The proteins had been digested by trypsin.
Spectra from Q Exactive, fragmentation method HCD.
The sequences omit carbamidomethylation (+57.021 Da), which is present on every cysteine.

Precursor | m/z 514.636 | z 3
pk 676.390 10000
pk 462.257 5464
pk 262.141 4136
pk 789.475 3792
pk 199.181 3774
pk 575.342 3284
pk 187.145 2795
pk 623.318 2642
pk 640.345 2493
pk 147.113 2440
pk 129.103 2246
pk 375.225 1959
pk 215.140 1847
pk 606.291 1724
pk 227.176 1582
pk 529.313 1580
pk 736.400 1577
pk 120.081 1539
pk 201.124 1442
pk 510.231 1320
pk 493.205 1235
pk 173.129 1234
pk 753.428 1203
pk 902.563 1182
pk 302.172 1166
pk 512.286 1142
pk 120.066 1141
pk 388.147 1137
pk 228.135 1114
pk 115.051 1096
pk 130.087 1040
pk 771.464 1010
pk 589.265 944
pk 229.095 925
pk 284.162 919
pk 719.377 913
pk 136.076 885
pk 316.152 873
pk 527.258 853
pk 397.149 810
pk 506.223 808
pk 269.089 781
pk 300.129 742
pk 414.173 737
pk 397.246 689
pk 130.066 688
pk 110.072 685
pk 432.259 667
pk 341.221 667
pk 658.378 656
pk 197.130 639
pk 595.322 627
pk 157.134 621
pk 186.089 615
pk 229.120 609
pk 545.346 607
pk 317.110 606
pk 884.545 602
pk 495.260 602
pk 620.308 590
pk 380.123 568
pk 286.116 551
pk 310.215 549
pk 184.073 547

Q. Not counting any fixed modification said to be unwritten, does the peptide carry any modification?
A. No.

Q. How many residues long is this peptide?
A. Length: 14 residues.

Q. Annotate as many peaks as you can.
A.
147.11 → y1 +K
262.14 → y2 +D
375.23 → y3 +L
462.26 → y4 +S
575.34 → y5 +L
676.39 → y6 +T
789.48 → y7 +L
902.56 → y8 +L
227.18 → b2 +IL
341.22 → b3 +N
512.29 → b5 +NG
640.35 → b6 +Q
753.43 → b7 +L
129.10 → y1-H2O
130.09 → y1-NH3
658.38 → y6-H2O
771.46 → y7-H2O
884.55 → y8-H2O
495.26 → b5-NH3
623.32 → b6-NH3
736.40 → b7-NH3
199.18 → a2
173.13 → internal-LS-CO
186.09 → internal-GQ
187.15 → internal-LT-CO
197.13 → internal-LT-H2O
201.12 → internal-LS
215.14 → internal-LT
228.14 → internal-LN
229.10 → internal-NN
229.12 → internal-LD
284.16 → internal-TLS-H2O
286.12 → internal-NNG
300.13 → internal-NGQ
302.17 → internal-TLS
316.15 → internal-SLD
414.17 → internal-NNGQ

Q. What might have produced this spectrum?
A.
* ILNNGQLLTLSLDK (confidence 99%)